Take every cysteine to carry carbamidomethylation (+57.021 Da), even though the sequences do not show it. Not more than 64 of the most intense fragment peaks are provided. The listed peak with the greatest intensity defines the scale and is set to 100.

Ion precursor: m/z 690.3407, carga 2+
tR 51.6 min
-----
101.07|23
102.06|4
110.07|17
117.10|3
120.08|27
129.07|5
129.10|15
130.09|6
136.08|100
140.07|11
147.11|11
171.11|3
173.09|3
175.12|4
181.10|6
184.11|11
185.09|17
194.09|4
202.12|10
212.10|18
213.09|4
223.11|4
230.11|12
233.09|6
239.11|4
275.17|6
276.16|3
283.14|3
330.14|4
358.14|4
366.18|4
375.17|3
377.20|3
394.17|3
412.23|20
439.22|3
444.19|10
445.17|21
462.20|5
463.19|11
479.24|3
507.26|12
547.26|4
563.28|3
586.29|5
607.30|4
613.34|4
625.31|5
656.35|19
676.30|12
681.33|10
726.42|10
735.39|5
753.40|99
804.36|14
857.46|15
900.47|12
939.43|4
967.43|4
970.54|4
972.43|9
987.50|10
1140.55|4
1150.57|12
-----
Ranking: {"QTYSFPPFHGAK": "99%"}
Mods: none
Formula: C66H90N16O17
Error: -0.1 ppm
Intensity explained: 67%
Cleavages seen: 8 of 11
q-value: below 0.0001
Protein: Aromatic-amino-acid aminotransferase (tyrB, P95468)
Measured neutral mass: 1378.667 Da
Order not shown by the fragments: Q1-T2, P7-F8, G10-A11
Fragment assignments: immonium Y 136.08, y_7 753.40, immonium F 120.08, a_1 101.07, y_4 412.23, y_6 656.35, b_2-H2O 212.10, immonium H 110.07, y_1-H2O 129.10, b_7-NH3 804.36, b_2 230.11, y_8 900.47, y_10 1150.57, y_1 147.11, b_4-NH3 463.19, a_2 202.12, y_9 987.50, prec-H2O(2+) 681.33, y_1-NH3 130.09, y_3 275.17, internal-GA 129.07, b_4-H2O 462.20, b_2-NH3 213.09, internal-PPFHGA 607.30, b_3-H2O 375.17, internal-PPFH 479.24, y_7(2+) 377.20

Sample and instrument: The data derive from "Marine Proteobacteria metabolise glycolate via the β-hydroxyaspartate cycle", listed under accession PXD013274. The biological source of the sample is Paracoccus denitrificans PD1222. The sample: strain: PD1222; material: cells; time: mid-exponential phase; extract: SDS lysate, tryptic peptides (SP3). The protease here was trypsin. These spectra were measured on Q Exactive.